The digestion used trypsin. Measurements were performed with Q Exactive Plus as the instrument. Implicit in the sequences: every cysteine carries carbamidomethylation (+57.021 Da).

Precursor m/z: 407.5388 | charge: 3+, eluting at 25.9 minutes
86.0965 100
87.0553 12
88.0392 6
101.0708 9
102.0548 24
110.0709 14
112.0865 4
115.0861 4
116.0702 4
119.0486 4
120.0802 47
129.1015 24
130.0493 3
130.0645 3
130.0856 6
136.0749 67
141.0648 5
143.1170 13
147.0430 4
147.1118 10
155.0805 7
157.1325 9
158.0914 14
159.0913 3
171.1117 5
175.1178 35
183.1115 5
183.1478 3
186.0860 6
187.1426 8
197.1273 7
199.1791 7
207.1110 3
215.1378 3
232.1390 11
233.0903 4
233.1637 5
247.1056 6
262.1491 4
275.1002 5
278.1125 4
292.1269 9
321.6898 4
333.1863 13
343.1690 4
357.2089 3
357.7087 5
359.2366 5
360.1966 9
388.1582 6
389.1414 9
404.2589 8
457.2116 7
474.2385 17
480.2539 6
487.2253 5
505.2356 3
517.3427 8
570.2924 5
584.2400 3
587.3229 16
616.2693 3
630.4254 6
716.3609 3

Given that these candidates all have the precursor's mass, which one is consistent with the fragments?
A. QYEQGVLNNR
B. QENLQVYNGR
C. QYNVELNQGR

The answer is C. In terms of matched b and y ions, the counts are 2 for A, 2 for B and 8 for C.

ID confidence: confident
Labelled peaks: 175.1178 is y1+; 232.1390 is y2+; 360.1966 is y3+; 474.2385 is y4+; 587.3229 is y5+; 716.3609 is y6+; 292.1269 is b2+; 505.2356 is b4+; 158.0914 is y1-NH3+; 343.1690 is y3-NH3+; 457.2116 is y4-NH3+; 570.2924 is y5-NH3+; 275.1002 is b2-NH3+; 388.1582 is b3-H2O+; 389.1414 is b3-NH3+; 487.2253 is b4-H2O+; 616.2693 is b5-H2O+; 101.0708 is a1+; 186.0860 is internal QG; 278.1125 is internal YN; 86.0965 is L/I immonium; 87.0553 is N immonium; 102.0548 is E immonium; 112.0865 is R-NH3 immonium; 136.0749 is Y immonium